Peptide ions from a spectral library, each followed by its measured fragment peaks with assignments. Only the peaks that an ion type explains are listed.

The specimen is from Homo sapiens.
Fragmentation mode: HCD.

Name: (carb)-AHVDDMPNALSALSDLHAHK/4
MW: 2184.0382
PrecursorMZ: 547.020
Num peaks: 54
104.053 20 immonium M
129.102 3 y(1)-H2O+
130.086 3 y(1)-NH3+
131.082 5 int SA-CO
147.113 4 y(1)+
157.134 7 int AL-CO
159.077 5 int SA
185.129 3 int AL
201.124 4 int LS
212.103 30 int PN
252.109 7 b(2)+
254.150 4 int ALS-H2O
272.161 7 int ALS
283.141 8 int PNA
284.172 8 y(2)+
299.172 3 int NAL
303.180 6 y(5)++
351.178 9 b(3)+
355.209 6 y(3)+
404.209 7 y(7)++
405.166 6 b(7)++
460.751 25 y(8)++
462.188 18 b(8)++
466.205 4 b(4)+
489.192 3 b(9)-NH3++
491.933 46 y(14)+++
492.266 49 y(4)+
496.270 18 y(9)++
497.707 21 b(9)++
530.782 11 y(10)-H2O++
539.786 94 y(10)++
581.232 86 b(5)+
587.325 3 y(11)-H2O++
596.328 43 y(11)++
605.352 6 y(5)+
622.842 4 y(12)-H2O++
631.847 21 y(12)++
679.861 3 y(13)-H2O++
680.358 5 y(13)-NH3++
684.279 17 a(6)+
688.869 16 y(13)++
712.273 100 b(6)+
720.380 11 y(6)+
728.390 3 y(14)-H2O++
728.884 10 y(14)-NH3++
737.395 26 y(14)++
789.405 4 y(7)-H2O+
807.412 31 y(7)+
920.497 13 y(8)+
923.370 15 b(8)+
977.376 3 b(9)-NH3+
991.530 7 y(9)+
994.405 18 b(9)+
1078.564 12 y(10)+
Reliability: 99%

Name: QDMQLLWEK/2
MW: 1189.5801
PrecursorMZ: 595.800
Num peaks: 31
129.103 64 y(1)-H2O+
130.087 38 y(1)-NH3+
147.113 51 y(1)+
159.093 49 immonium W
216.102 7 a(2)+
226.083 39 b(2)-H2O+
227.068 27 b(2)-NH3+
244.094 26 b(2)+
258.146 76 y(2)-H2O+
260.108 38 int MQ
276.157 43 y(2)+
300.173 27 int LW
316.131 27 int WE
357.126 11 b(3)-H2O+
358.109 57 b(3)-NH3+
373.192 10 int MQL
375.134 44 b(3)+
429.213 9 int LWE
462.237 100 y(3)+
485.183 37 b(4)-H2O+
486.167 49 b(4)-NH3+
575.322 72 y(4)+
586.794 44 p-H2O++
598.271 76 b(5)-H2O+
688.404 62 y(5)+
711.352 55 b(6)-H2O+
798.461 9 y(6)-H2O+
799.441 32 y(6)-NH3+
816.470 9 y(6)+
947.503 25 y(7)+
1026.477 9 b(8)-H2O+
Reliability: 99%

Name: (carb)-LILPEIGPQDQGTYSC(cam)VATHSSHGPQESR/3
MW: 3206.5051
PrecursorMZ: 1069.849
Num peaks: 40
129.102 6 a(1)+
157.097 19 b(1)+
199.108 2 int PE-CO
199.180 2 int IL-CO
227.103 11 int PE
227.176 4 int IL
242.186 9 a(2)+
262.151 4 y(2)+
270.181 100 b(2)+
340.187 14 int LPE
355.271 1 a(3)+
383.265 28 b(3)+
397.208 10 int PEIG
453.273 4 int ILPE
609.362 3 b(5)+
616.307 2 y(5)+
622.315 1 int PEIGPQ
673.328 7 y(6)+
820.367 2 y(15)++
897.419 3 y(8)+
901.898 1 y(16)++
942.423 59 y(26)+++
980.118 11 y(27)+++
980.931 4 y(18)++
981.436 6 y(18)++ 13C
984.449 3 y(9)+
1036.456 2 y(19)-NH3++
1044.960 7 y(19)++
1102.474 4 y(20)++
1121.510 3 y(10)+
1206.528 2 y(22)-NH3++
1215.030 26 y(22)++
1235.023 4 y(23)-NH3++
1243.541 44 y(23)++
1293.591 2 y(12)+
1300.082 12 y(24)++
1364.606 4 y(25)++
1404.125 2 y(26)-H2O++
1404.626 7 y(26)-NH3++
1413.131 58 y(26)++
Reliability: 99%

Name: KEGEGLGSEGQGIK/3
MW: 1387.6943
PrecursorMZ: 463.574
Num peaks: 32
129.103 59 y(1)-H2O+
130.087 35 y(1)-NH3+
145.062 5 int GS
147.114 49 y(1)+
169.062 8 int EG-H2O
186.088 8 int GQ
187.073 16 int EG
189.088 9 int SE-CO
199.074 5 int SE-H2O
217.083 8 int SE
240.136 17 b(2)-H2O+
243.111 9 int GQG
258.148 20 b(2)+
297.157 9 b(3)-H2O+
315.169 21 b(3)+
317.221 32 y(3)+
327.168 6 b(7)-H2O++
357.177 7 int GEGL
379.197 6 y(8)-H2O++
426.201 6 b(4)-H2O+
483.223 19 b(5)-H2O+
501.235 45 b(5)+
502.300 100 y(5)+
596.307 8 b(6)-H2O+
613.333 22 y(6)-H2O+
614.320 26 b(6)+
631.343 29 y(6)+
671.342 9 b(7)+
718.377 19 y(7)+
757.389 37 y(8)-H2O+
758.383 21 b(8)+
775.401 32 y(8)+
Reliability: 99%

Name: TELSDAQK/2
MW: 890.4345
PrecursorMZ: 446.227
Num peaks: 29
129.103 20 y(1)-H2O+
130.087 7 y(1)-NH3+
147.114 13 y(1)+
159.077 6 int DA-CO
187.072 7 int DA
200.104 9 int AQ
201.125 3 int LS
203.067 5 int SD
203.104 100 a(2)+
213.088 6 b(2)-H2O+
231.098 59 b(2)+
257.162 11 y(2)-H2O+
258.146 17 y(2)-NH3+
274.105 11 int SDA
275.173 10 y(2)+
298.142 5 int LSD-H2O
315.132 3 int DAQ
316.152 9 int LSD
346.210 30 y(3)+
387.189 9 y(7)-NH3++
402.165 7 int SDAQ
444.216 5 y(4)-NH3+
461.238 15 y(4)+
548.271 47 y(5)+
643.342 7 y(6)-H2O+
644.330 5 y(6)-NH3+
661.356 91 y(6)+
772.389 6 y(7)-H2O+
790.400 7 y(7)+
Reliability: 99%